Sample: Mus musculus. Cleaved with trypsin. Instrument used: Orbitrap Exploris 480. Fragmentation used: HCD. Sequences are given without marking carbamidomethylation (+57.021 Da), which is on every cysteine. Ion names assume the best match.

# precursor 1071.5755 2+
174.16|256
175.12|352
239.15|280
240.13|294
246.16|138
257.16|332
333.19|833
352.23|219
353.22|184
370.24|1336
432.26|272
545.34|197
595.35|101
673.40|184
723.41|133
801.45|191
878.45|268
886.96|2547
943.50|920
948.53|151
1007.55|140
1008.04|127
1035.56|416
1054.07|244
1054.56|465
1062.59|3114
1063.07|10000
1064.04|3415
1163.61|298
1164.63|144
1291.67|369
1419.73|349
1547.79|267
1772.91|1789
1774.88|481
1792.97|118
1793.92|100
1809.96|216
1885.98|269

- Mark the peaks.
  175.12: y1+, 246.16: y2+, 333.19: y3+, 432.26: y4+, 545.34: y5+, 673.40: y6+, 801.45: y7+, 948.53: y8+, 1035.56: y9+, 1163.61: y10+, 1291.67: y11+, 1419.73: y12+, 1547.79: y13+, 1772.91: y15+, 886.96: y15++, 1885.98: y16+, 943.50: y16++, 1007.55: y17++, 257.16: b2+, 370.24: b3+, 595.35: b5+, 723.41: b6+, 1809.96: b15+, 878.45: y15-NH3++, 239.15: b2-H2O+, 240.13: b2-NH3+, 352.23: b3-H2O+, 353.22: b3-NH3+, 1063.07: precursor-NH3++

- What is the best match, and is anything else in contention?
  QKLPQQQQQSFQQLVSAR (confident)

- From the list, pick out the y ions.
  y1, y2, y3, y4, y5, y6, y7, y8, y9, y10, y11, y12, y13, y15, y16 and y17.

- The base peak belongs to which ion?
  The annotation at m/z 1063.07 is precursor-NH3++, which stands for the whole peptide after loss of ammonia.

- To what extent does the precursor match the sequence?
  Error in ppm: +1.1 (calculated m/z 1071.5744).